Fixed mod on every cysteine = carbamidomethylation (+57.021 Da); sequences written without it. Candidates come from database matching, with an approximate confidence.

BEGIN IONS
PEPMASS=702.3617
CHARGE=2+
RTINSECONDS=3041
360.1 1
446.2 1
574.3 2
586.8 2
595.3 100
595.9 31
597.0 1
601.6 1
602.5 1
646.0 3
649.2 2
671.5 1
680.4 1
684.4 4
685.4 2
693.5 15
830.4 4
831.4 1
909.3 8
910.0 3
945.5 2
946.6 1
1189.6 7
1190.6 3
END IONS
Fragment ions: y10++ = 595.3 | p-H2O++ = 693.5 | y10+ = 1189.6 | y11++ = 646.0 | y10+ iso1 = 1190.6 | y8+ = 945.5 | y4+ = 446.2 | y8+ iso1 = 946.6
Likeliest peptide: LTPFDQQQALDK
Probability correct: 99%
Could also be: n/a
PTMs: none | Calculated mass: 1402.7092 Da | Share of listed intensity explained: 67% | Bonds covered: 4 of 11 | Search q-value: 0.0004 | Protein match: N-acetylneuraminate lyase (nanA, P0A6L5) | Location: 13-24 | Organism: Escherichia coli | Observed mass: 1402.709 Da | Stretches of unproven order: P3-F4, D5-Q8, A9-K12

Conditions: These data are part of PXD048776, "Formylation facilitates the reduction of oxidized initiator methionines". Sample source (organism): Escherichia coli. Sample conditions: method: C18 nanoLC, Orbitrap Fusion Lumos, positive mode, DDA CID. Digestion was done with trypsin. MS/MS fragmentation: CID. Low-resolution MS/MS; allow 0.5 m/z on fragment masses.